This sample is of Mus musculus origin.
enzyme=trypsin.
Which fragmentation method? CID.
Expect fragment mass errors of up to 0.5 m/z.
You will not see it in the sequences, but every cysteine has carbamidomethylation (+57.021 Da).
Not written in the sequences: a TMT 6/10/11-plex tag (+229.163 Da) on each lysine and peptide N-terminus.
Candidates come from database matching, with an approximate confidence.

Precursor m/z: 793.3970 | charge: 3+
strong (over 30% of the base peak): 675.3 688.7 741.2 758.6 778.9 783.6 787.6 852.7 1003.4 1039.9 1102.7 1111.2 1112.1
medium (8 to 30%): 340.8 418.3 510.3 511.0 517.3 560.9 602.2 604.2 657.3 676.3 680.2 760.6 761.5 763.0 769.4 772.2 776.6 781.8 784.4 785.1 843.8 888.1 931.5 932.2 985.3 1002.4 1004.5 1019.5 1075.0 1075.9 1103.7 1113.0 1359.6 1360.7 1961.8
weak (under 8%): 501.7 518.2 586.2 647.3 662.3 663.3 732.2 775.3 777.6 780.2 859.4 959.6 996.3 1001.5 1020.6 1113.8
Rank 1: ASESAPSGSPSATPLEFDSRR - 99%
Modified residues: only the fixed ones; Elemental formula: C97[13C]4H161N28[15N]O37; Monoisotopic mass: 2377.1713 Da; Bonds covered: 15 of 20; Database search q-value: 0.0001; Observed mass: 2377.169 Da
Assigned peaks: 340.8 y5++, 418.3 y3, 510.3 y8++, 517.3 b3, 518.2 b3 iso1, 560.9 y9++, 586.2 b4-H2O, 604.2 b4, 647.3 a5, 657.3 b5-H2O, 662.3 y5-H2O, 675.3 b5, 676.3 b5 iso1, 680.2 y5, 688.7 y12++, 732.2 y13++, 760.6 y14++, 772.2 b6, 776.6 b15-H2O++, 785.1 b15++, 787.6 p-H2O+++, 852.7 y16++, 859.4 b7, 888.1 y17++, 931.5 y18++, 985.3 b9-H2O, 996.3 y19++, 1001.5 y8-H2O, 1002.4 y8-NH3, 1003.4 b9, 1004.5 b9 iso1, 1019.5 y8, 1020.6 y8 iso1, 1039.9 y20++, 1102.7 b20++, 1359.6 b13, 1360.7 b13 iso1